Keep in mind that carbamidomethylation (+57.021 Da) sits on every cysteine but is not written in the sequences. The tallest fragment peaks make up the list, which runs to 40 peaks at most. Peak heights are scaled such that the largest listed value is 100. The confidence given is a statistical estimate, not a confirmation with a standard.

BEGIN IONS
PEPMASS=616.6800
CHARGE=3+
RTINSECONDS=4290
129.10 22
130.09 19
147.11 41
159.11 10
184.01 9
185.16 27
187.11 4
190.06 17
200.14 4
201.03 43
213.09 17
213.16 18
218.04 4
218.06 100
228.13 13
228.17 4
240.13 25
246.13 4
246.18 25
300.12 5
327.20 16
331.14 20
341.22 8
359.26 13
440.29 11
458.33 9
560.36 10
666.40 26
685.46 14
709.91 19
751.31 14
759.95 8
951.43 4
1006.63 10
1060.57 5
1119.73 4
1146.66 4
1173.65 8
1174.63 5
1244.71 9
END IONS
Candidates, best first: unidentified
Precursor neutral mass: 1847.018 Da

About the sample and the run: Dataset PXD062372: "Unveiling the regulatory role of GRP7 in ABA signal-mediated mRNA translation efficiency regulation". The sample under study is from Arabidopsis thaliana. The sample: material: seedlings, 3 days old; strain: Col-0; genotype: pACTIN2::FLAG-eL18y transgenic; extract: anti-FLAG immunoprecipitate; method: in-gel digest, nanoLC-MS/MS Q Exactive. The peptides result from digestion with trypsin. Fragmentation by HCD.